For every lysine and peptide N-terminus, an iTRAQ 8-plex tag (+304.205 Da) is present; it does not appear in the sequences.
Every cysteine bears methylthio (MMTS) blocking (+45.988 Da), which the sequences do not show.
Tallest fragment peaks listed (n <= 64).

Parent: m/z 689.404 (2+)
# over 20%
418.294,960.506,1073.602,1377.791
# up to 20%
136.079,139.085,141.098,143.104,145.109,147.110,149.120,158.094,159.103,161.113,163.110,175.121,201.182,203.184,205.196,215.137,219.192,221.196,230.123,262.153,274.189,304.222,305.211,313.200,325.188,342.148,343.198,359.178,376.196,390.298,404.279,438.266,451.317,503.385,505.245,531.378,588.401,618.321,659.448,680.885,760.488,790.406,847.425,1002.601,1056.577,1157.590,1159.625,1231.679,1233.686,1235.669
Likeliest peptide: ILGATIENSR
Est. probability: 99%
Also possible: n/a
Modifications: only the fixed ones
Formula: C52[13C]7H104N17[15N]O19
Share of listed intensity explained: 36%
Cleavages seen: 9 of 9
Organism: Homo sapiens
Stretches of unproven order: none
Peak annotations:
158.09,y1-NH3
175.12,y1
262.15,y2
305.21,intact tag
343.20,internal LGAT
376.20,y3
390.30,a1
418.29,b1
503.39,a2
505.25,y4
531.38,b2
588.40,b3
618.32,y5
659.45,b4
680.89,prec-NH3 2+
760.49,b5
790.41,y7
847.43,y8
960.51,y9
1002.60,b7

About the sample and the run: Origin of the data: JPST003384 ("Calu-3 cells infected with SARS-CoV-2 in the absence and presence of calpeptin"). The sample was sourced from Homo sapiens. Sample conditions: strain: Calu-3; material: cells. Digestion of the proteins employed trypsin. Measured on TripleTOF 5600.